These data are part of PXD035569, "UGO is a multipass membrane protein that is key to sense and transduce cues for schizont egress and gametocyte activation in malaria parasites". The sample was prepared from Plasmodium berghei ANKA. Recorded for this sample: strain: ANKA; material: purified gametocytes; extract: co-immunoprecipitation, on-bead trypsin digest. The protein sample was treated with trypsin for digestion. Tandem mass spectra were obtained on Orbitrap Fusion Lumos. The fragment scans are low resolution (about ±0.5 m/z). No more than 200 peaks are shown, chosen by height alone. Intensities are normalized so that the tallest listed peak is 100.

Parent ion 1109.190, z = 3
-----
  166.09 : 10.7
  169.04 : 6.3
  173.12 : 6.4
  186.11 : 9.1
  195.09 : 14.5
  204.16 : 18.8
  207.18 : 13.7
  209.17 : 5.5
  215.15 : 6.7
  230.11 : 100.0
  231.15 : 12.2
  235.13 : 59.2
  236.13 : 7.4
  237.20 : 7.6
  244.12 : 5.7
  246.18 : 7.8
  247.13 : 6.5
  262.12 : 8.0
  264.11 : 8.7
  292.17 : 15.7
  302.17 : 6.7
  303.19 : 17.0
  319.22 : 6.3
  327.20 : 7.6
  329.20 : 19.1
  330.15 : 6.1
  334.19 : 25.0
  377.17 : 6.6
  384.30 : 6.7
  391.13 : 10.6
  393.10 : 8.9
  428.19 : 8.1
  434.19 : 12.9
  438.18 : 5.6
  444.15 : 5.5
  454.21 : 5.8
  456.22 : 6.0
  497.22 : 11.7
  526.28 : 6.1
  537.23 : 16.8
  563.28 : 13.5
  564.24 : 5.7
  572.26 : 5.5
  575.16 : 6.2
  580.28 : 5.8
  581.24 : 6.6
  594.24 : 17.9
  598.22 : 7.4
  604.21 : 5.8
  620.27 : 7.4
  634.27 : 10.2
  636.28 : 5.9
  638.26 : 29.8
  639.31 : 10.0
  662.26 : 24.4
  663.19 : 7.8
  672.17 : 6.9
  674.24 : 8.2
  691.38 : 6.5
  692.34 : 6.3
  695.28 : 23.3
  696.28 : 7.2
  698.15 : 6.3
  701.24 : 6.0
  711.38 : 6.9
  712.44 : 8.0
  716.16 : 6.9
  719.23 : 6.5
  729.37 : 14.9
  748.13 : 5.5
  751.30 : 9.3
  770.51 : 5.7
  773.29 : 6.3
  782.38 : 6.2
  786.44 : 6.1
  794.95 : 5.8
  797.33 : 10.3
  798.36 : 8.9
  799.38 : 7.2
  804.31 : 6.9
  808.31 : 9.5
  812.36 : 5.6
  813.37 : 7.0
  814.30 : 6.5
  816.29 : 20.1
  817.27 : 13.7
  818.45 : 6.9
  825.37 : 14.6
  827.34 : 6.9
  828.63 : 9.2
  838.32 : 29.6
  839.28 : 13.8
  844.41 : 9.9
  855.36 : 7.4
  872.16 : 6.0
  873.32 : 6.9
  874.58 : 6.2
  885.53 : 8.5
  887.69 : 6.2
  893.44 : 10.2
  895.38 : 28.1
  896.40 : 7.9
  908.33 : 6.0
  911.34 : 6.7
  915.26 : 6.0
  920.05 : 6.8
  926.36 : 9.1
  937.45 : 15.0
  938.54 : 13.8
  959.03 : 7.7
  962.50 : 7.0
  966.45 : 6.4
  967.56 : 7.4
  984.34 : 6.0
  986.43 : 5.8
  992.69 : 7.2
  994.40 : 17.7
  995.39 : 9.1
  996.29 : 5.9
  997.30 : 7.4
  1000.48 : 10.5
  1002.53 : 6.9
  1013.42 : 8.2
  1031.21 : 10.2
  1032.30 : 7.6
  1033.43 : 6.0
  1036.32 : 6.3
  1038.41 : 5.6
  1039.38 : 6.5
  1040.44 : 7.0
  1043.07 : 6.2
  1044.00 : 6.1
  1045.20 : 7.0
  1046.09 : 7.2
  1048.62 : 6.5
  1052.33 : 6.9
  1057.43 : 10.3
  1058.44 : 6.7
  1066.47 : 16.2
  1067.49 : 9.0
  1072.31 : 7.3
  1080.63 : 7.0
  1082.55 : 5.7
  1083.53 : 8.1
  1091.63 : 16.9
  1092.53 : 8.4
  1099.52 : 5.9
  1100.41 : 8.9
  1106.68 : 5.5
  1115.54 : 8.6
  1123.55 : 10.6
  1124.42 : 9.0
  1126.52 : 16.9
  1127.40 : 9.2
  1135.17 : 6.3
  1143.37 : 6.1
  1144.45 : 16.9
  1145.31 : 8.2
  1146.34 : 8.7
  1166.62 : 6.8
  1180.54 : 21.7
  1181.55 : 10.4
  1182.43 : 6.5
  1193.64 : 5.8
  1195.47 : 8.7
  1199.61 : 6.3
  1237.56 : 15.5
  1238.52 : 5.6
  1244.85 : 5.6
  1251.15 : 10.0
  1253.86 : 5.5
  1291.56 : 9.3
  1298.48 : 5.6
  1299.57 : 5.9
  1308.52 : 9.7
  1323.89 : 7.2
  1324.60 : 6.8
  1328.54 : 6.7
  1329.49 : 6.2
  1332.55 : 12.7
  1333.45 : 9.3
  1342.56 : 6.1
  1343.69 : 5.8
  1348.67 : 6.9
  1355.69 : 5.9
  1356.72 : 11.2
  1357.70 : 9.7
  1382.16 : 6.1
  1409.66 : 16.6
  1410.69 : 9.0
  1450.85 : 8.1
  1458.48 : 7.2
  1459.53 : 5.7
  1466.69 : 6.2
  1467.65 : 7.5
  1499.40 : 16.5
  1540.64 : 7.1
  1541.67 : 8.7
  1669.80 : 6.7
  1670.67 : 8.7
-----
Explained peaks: y2 246.18, y3 377.17, y4 537.23, y5 638.26, y6 751.30, y7 838.32, y8 937.45, y9 1066.47, y10 1180.54, y11 1308.52, y12 1409.66, y14 1669.80, y18^2+ 1091.63, y21^2+ 1251.15, y22^2+ 1332.55, y23^2+ 1382.16, y24^2+ 1450.85, y25^2+ 1499.40, b2 230.11, b3 329.20, b5 563.28, b7 825.37, b8 926.36, b9 1057.43, b10 1144.45, b12 1342.56, b15^2+ 893.44, b20^2+ 1195.47, y5-H2O 620.27, y11-NH3 1291.56, b9-NH3 1040.44, b6 or y16^3+ 662.26, b20^3+ or a7 797.33, b5 isotope 564.24, y5 isotope 639.31, y7 isotope 839.28, b9 isotope 1058.44, y9 isotope 1067.49, b10 isotope 1145.31, y10 isotope 1181.55, b12 isotope 1343.69, y12 isotope 1410.69
Candidate peptides:
1. TQVPHVYTMSPTKE[+57.0215]EMTQNEVSITC[+57.0215]MVK	long shot
2. TQVPHVYTMSPTK[+57.0215]EEMTQNEVSITC[+57.0215]MVK	long shot
3. TQVPHVYTMSPTKEE[+57.0215]MTQNEVSITC[+57.0215]MVK	long shot
Too few site-determining ions to place the modification firmly.
Neutral mass: 3324.548 Da